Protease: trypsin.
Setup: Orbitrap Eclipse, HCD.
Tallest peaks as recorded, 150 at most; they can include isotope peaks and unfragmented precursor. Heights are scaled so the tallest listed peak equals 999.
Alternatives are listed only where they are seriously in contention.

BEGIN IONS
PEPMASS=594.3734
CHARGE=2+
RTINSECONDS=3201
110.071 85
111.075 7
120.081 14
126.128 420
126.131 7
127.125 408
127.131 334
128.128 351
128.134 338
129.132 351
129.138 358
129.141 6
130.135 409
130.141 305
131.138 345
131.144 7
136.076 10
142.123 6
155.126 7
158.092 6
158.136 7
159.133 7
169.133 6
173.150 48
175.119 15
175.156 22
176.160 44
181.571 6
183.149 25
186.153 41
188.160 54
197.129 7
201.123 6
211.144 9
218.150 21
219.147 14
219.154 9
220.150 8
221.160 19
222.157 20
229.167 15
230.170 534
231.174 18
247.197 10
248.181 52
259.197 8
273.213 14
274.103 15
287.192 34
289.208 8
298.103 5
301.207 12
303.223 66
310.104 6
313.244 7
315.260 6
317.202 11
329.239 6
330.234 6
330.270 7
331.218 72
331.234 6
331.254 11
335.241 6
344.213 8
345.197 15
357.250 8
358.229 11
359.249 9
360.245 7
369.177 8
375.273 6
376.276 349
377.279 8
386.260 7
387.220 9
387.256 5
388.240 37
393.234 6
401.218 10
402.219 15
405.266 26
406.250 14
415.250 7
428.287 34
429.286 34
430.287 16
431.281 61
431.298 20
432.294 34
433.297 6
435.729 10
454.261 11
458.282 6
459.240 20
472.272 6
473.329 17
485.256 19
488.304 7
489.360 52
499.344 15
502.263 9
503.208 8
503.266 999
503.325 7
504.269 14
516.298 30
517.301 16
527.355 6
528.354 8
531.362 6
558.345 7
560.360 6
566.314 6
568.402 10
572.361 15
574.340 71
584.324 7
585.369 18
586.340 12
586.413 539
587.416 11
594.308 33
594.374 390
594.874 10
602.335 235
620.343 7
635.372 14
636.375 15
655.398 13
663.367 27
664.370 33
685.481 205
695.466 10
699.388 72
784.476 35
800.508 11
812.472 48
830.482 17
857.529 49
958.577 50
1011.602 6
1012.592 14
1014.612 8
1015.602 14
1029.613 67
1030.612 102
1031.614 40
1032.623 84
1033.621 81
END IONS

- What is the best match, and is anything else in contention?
  * [TMT6plex]-TGDVPIK[TMT6plex], 99%

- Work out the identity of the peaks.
  126.13	reporter ion
126.13	reporter ion
127.13	reporter ion
127.13	reporter ion
128.13	reporter ion
128.13	reporter ion
129.13	reporter ion
129.14	reporter ion
129.14	reporter ion
130.14	reporter ion
130.14	reporter ion
131.14	reporter ion
131.14	reporter ion
169.13	internal VP-CO
183.15	internal PI-CO
197.13	internal VP
211.14	internal PI
230.17	intact tag
231.17	intact tag isotope
303.22	a1+
331.22	b1+
359.25	y1-NH3+
360.25	a2+
369.18	internal GDVP
376.28	y1+
377.28	y1+ isotope
388.24	b2+
485.26	b3-H2O+
489.36	y2+
503.27	b3+
504.27	b3+ isotope
568.40	y3-H2O+
574.34	a4+
584.32	b4-H2O+
585.37	p-H2O++
586.41	y3+
587.42	y3+ isotope
594.37	p++
594.87	p++ isotope
602.34	b4+
685.48	y4+
699.39	b5+
784.48	a6+
800.51	y5+
812.47	b6+
857.53	y6+